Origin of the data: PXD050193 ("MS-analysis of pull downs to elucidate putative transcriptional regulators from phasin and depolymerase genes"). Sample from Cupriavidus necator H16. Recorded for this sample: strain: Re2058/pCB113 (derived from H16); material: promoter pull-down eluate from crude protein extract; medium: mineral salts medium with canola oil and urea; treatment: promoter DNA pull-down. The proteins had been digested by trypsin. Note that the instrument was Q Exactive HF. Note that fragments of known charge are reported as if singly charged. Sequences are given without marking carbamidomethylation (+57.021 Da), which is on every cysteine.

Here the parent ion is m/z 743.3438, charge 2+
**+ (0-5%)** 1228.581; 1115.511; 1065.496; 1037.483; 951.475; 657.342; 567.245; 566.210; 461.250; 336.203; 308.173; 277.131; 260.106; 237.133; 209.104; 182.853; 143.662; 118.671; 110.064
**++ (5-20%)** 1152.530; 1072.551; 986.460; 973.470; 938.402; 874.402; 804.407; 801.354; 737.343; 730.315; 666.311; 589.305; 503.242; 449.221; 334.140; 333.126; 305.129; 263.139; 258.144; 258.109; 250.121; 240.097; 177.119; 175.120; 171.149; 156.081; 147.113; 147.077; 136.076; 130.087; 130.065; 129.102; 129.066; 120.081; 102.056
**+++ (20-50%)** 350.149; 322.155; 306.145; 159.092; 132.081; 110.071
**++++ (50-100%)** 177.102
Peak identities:
- y1 +K, 147.113
- y5, 567.245
- y6 +Y, 730.315
- y7 +A, 801.354
- y8 +H, 938.402
- y9 +V, 1037.483
- b2 +WY, 350.149
- b3 +V, 449.221
- y1-H2O, 129.102
- y1-NH3, 130.087
- y2-H2O, 258.144
- y6-CH4SO, 666.311
- y10-CH4SO, 1072.551
- a2, 322.155
- internal VHA, 308.173
- internal VVH, 336.203
- immonium E, 102.056
- immonium H, 110.071
- immonium Y, 136.076
- immonium W, 159.092
Hits:
  WYVVHAYSGM(ox)EK (prob. 0.99)
Formula: C69H96N16O19S; Calculated monoisotopic mass: 1484.6758 Da; Backbone bonds with an ion: 7 of 11; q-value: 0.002; From protein: Transcription termination/antitermination protein NusG (nusG, Q0K601); Residues: 21-32; Protein's organism: Cupriavidus necator; Order taken from the database: W1-Y2, S8-E11